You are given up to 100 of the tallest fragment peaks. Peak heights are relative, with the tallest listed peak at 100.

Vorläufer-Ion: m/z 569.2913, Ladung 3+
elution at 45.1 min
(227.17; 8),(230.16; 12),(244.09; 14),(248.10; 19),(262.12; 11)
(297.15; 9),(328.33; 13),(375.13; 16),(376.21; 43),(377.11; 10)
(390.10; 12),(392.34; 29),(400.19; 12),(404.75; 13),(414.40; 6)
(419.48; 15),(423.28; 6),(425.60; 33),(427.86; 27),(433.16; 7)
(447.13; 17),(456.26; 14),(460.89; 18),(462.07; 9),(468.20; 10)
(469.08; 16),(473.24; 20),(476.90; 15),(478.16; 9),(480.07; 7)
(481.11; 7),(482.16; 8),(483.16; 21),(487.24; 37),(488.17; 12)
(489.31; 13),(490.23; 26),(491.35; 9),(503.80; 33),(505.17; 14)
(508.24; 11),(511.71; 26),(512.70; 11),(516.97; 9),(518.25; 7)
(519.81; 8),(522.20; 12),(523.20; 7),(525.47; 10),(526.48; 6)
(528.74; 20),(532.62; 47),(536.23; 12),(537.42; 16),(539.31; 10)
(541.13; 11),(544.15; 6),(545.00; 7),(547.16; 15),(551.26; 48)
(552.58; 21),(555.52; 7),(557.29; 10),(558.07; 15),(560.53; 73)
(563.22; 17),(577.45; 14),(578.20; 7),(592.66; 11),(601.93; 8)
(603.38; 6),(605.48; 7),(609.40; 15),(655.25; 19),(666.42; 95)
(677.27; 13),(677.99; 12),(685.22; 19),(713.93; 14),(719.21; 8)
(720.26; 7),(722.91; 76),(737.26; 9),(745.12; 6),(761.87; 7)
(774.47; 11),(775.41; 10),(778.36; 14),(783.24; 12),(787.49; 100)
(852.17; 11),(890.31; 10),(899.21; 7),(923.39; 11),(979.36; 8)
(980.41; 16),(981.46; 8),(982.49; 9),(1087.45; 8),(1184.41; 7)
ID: (tmt)-GLSPAQADSQFLEN
Conf.: probable, 90%
Mods: a TMT 6/10/11-plex tag on the N-terminus
Elemental formula: C71[13C]4H117N18[15N]O26
Calculated mass: 1704.8522 Da
Precursor mass error: -0.1 ppm
Explained intensity: 30%
Protein match: Band 4.1-like protein 2 (EPB41L2, O43491)
Organism: Homo sapiens
Termini: one end was not made by the enzyme
Residues the ladder does not order: G1-L2, P4-A5
Marked peaks: y2 +EN = 262.12, y3 +L = 375.13, y4 +F = 522.20, y6 +SQ = 737.26, y7 +D = 852.17, y8 +A = 923.39, b2 +(tmt)-GL = 400.19, b3 +S = 487.24, b5 +PA = 655.25, b7 2+ +QA = 427.86, b9 2+ +DS = 528.74, b10 +Q = 1184.41, b11 2+ +F = 666.42, b12 2+ +L = 722.91, b13 2+ +E = 787.49, b9-H2O 2+ = 519.81, y2-H2O or b3 2+ = 244.09, b3 iso1 = 488.17

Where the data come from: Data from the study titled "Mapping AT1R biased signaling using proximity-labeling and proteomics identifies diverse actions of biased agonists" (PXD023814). The analysed material came from Homo sapiens. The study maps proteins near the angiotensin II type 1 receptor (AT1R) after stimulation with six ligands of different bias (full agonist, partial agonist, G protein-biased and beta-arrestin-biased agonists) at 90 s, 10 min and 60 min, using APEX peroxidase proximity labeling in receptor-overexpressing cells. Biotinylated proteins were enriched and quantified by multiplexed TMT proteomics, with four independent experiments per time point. Experimental condition: material: cells (streptavidin-enriched proximity-labeled proteins); genotype: doxycycline-inducible AT1R-APEX overexpression; extract: biotin-streptavidin enrichment; method: TMT multiplexed labeling, Orbitrap. The peptides come from proteins digested with trypsin. The peptide ions were fragmented by CID. Expect fragment mass errors of up to 0.5 m/z.